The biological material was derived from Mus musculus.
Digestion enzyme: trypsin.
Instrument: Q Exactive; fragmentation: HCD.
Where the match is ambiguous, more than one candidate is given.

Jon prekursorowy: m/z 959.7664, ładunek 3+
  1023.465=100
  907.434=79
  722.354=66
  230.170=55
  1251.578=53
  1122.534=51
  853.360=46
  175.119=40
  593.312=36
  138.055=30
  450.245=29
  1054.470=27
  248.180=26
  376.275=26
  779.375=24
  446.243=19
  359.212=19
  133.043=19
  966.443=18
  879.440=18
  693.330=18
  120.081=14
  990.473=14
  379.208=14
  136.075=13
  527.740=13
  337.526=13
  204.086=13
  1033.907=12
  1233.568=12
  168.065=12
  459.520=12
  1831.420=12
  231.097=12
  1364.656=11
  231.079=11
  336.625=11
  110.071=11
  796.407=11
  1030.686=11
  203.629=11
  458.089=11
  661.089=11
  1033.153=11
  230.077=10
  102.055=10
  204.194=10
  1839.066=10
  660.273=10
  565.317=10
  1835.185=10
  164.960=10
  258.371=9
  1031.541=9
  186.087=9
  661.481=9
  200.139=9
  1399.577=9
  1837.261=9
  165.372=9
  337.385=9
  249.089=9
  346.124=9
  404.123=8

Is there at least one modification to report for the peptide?
Yes, it is modified: a TMT 6/10/11-plex tag on the N-terminus, oxidation on M7 and carbamidomethylation on C17.

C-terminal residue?
Residue: arginine (R).

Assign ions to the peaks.
1023.465 y9, 907.434 b6, 722.354 b4, 230.170 tag ion, 1251.578 y11, 1122.534 y10, 853.360 y7, 175.119 y1, 593.312 b3, 450.245 y4, 1054.470 b7, 779.375 b5, 446.243 b2, 359.212 b1, 133.043 immonium C(cam), 966.443 y8, 879.440 a6, 693.330 y6, 120.081 immonium F, 990.473 b7-CH4SO, 379.208 y3, 1233.568 y11-H2O, 231.097 int TE, 1364.656 y12, 231.079 int M(ox)T-H2O, 230.077 int DN, 102.055 immonium E, 565.317 a3, 186.087 int GQ, 1399.577 b10, 249.089 int M(ox)T, 346.124 int TED, 404.123 int C(cam)NE

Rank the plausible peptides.
(tmt)-ESFEGQM(ox)TEDNIEVGIC(cam)NEAGFR
Confidence: 0.99

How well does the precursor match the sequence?
The calculated value is m/z 959.7671, and the resulting error is -0.8 ppm.

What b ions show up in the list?
b1, b2, b3, b4, b5, b6, b7 and b10.

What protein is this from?
Proteasome subunit alpha type-2 (Psma2, P49722), residues 197 to 219.

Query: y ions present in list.
y1, y3, y4, y6, y7, y8, y9, y10, y11 and y12.